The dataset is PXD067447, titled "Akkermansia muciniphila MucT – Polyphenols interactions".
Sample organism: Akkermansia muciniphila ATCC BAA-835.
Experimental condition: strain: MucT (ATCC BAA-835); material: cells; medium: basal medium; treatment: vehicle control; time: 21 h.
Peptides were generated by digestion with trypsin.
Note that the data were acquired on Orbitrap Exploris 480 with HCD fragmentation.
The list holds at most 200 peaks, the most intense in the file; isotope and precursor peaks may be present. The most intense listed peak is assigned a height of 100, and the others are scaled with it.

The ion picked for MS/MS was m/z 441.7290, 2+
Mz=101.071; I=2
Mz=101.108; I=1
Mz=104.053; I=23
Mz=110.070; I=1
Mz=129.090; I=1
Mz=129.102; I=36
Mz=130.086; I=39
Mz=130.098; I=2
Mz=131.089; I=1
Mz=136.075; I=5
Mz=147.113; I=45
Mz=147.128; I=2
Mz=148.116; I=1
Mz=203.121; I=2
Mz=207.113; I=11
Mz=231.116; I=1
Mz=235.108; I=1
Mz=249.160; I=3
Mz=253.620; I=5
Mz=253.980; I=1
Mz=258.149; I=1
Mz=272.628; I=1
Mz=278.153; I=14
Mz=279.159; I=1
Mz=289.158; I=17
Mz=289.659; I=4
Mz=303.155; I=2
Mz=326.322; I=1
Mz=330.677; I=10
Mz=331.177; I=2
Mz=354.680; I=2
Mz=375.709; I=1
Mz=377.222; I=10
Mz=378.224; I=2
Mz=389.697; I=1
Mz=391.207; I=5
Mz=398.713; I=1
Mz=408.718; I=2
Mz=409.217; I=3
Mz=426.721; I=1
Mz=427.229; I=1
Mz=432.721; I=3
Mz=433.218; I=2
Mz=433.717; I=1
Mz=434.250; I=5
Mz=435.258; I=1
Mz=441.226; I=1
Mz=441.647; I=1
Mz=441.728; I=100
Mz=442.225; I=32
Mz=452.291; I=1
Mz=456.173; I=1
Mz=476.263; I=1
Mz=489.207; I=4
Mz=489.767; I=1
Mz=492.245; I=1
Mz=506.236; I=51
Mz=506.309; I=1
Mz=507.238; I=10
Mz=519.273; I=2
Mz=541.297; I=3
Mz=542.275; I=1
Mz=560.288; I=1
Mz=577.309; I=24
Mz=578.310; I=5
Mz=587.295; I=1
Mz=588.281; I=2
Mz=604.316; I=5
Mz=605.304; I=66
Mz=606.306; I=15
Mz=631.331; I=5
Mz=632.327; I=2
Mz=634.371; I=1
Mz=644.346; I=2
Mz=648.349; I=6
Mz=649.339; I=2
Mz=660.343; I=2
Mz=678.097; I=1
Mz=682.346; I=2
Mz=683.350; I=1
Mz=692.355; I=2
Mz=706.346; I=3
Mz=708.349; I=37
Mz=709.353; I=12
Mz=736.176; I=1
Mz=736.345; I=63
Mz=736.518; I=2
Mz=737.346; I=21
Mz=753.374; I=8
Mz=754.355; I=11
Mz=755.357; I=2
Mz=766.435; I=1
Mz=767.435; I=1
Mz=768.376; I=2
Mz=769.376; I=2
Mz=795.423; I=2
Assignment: SFRDVMK - confident
Chemical formula: C38H63N11O11S; Share of listed intensity explained: 78%; From protein: Tetratricopeptide repeat protein (Amuc_1443, B2UKZ2); Residues the ladder does not order: none
Matched peaks:
| m/z | ion |
|---|---|
| 101.108 | immonium K |
| 104.053 | immonium M |
| 129.102 | y1-H2O |
| 130.086 | y1-NH3 |
| 131.089 | y1-NH3 M+1 |
| 147.113 | y1 |
| 148.116 | y1 M+1 |
| 203.121 | int VM-CO |
| 207.113 | a2 |
| 231.116 | int VM |
| 235.108 | b2 |
| 253.620 | b4++ |
| 278.153 | y2 |
| 279.159 | y2 M+1 |
| 303.155 | b5++ |
| 377.222 | y3 |
| 378.224 | y3 M+1 |
| 389.697 | y6-NH3++ |
| 391.207 | b3 |
| 432.721 | precursor-H2O++ |
| 433.218 | precursor-H2O++ M+1 |
| 433.717 | precursor-H2O++ M+2 |
| 441.728 | precursor++ |
| 489.207 | b4-NH3 |
| 492.245 | y4 |
| 506.236 | b4 |
| 507.238 | b4 M+1 |
| 577.309 | a5 |
| 578.310 | a5 M+1 |
| 587.295 | b5-H2O |
| 588.281 | b5-NH3 |
| 605.304 | b5 |
| 606.306 | b5 M+1 |
| 648.349 | y5 |
| 708.349 | a6 |
| 709.353 | a6 M+1 |
| 736.345 | b6 |
| 737.346 | b6 M+1 |
| 795.423 | y6 |